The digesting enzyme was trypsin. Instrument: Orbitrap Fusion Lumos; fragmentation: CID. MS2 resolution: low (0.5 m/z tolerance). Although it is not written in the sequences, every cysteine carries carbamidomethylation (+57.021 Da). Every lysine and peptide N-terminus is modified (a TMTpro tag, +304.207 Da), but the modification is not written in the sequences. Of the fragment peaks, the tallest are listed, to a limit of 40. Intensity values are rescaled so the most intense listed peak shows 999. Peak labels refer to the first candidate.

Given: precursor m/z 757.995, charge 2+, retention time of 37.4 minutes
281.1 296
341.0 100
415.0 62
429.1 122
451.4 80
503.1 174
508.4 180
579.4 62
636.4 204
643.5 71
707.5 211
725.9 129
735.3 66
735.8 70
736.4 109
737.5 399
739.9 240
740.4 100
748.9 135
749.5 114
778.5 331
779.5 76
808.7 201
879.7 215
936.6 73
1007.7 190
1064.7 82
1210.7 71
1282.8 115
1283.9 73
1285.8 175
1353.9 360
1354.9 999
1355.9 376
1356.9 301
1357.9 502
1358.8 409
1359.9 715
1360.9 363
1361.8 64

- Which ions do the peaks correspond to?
  737.5 b1, 778.5 y6, 879.7 b3, 707.5 y5, 636.4 y4, 808.7 b2, 1007.7 b5, 508.4 y2, 748.9 precursor-H2O²⁺, 1064.7 b6, 451.4 y1, 779.5 y6 isotope, 936.6 b4, 579.4 y3

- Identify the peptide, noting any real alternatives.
  1) KAAGAGK, probability 0.99

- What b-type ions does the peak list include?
  b1, b2, b3, b4, b5 and b6.

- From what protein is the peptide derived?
  Elongation factor 1-alpha 1 (EEF1A1, P68104), residues 444 to 450; the same sequence is also encoded elsewhere (other genes: 1).

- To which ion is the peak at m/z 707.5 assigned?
  Assignment for m/z 707.5: y5, i.e. the last 5 residues (AGAGK), charge 1+.

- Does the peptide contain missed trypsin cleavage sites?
  1 altogether: after K1.